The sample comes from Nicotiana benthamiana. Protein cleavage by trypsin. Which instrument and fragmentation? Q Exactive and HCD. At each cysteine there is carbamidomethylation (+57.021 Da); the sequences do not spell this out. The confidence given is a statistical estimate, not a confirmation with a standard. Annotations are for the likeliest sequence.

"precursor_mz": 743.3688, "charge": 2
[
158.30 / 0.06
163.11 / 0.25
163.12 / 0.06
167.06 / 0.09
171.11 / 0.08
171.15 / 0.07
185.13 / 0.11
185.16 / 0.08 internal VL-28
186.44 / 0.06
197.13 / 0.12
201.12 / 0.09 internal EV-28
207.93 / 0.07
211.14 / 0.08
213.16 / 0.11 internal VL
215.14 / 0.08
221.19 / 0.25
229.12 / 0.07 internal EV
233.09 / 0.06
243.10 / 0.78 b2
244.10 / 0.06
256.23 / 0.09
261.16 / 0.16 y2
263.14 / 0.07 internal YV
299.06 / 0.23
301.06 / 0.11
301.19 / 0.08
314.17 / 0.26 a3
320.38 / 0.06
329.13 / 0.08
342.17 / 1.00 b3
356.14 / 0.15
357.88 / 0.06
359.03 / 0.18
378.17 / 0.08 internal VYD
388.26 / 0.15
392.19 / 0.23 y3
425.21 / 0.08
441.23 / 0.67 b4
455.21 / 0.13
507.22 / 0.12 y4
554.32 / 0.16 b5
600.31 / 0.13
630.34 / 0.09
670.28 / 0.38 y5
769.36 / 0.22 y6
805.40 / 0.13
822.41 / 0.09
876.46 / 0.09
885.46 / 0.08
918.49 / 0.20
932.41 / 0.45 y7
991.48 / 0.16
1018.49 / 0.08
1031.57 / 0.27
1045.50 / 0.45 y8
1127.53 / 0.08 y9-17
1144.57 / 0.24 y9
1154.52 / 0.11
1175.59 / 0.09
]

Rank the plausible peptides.
[+42.0106]-AEVVLYVYDMNK (confidence 0.99)

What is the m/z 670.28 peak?
You are looking at y5 at m/z 670.28, which corresponds to the last 5 residues (YDMNK), charge 1+.

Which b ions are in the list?
b2, b3, b4 and b5.

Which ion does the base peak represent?
Identity of m/z 342.17: b3 - the first 3 residues (AEV), charge 1+.

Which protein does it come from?
Uncharacterized protein LOC104248996 (LOC104248996, A0A1U7YY57, Nicotiana sylvestris), residues 2 to 13 (shared; other genes: 3).